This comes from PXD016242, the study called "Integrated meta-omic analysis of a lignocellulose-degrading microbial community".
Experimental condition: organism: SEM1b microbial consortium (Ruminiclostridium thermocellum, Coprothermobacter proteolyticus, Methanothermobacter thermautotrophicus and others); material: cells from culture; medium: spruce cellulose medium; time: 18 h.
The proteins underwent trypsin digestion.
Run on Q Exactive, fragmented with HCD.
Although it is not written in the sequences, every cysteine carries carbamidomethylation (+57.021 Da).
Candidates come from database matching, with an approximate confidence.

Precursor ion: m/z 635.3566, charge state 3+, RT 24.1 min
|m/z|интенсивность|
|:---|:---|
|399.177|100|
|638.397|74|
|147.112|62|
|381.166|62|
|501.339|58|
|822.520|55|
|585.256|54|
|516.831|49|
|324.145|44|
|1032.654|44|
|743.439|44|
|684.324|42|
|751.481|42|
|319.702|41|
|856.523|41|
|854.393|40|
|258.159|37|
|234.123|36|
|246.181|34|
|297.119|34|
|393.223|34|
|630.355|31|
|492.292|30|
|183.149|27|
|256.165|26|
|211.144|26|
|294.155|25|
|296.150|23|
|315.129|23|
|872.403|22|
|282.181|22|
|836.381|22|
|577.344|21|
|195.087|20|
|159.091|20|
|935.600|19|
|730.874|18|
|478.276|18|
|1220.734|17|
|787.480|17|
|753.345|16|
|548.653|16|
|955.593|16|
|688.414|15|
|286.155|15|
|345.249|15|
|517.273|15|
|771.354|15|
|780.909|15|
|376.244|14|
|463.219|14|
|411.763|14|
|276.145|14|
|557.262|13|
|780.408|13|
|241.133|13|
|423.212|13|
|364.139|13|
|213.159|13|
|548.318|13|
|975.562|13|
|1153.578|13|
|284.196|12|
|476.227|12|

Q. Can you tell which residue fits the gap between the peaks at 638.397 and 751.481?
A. A gap of 113.084 fits leucine or isoleucine (L/I), residue mass 113.084.

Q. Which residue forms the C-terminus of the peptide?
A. K (lysine).

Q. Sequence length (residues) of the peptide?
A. Residue count: 17.

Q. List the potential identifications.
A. NFHWVSTPLALHGVVVK
Confidence: 99%
Runners-up: none

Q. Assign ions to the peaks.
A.
147.112	y1
159.091	W immonium
183.149	int(PL-CO)
195.087	int(HG)
211.144	int(PL)
234.123	a2
246.181	y2
256.165	int(GVV)
258.159	int(WV-CO)
282.181	int(PLA)
286.155	int(WV)
294.155	int(HGV)
296.150	int(HW-CO)
319.702	y6 2+
324.145	int(HW)
345.249	y3
376.244	y7 2+
381.166	b3-H2O
393.223	int(HGVV)
399.177	b3
411.763	y8 2+
423.212	int(HWV)
476.227	b8-H2O 2+
501.339	y5
516.831	y10 2+
548.318	y15 3+
548.653	y15 3+ isotope
557.262	a4
585.256	b4
638.397	y6
684.324	b5
730.874	b13 2+
751.481	y7
753.345	b6-H2O
771.354	b6
780.408	b14 2+
780.909	b14 2+ isotope
822.520	y8
854.393	b7-H2O
872.403	b7
935.600	y9
1032.654	y10
1153.578	b10
1220.734	y12
Probably co-isolated: EGQVLLLENVR (2+), giving b3 315.129, y4 517.273, y5 630.355, y6 743.439, y7 856.523, y8 955.593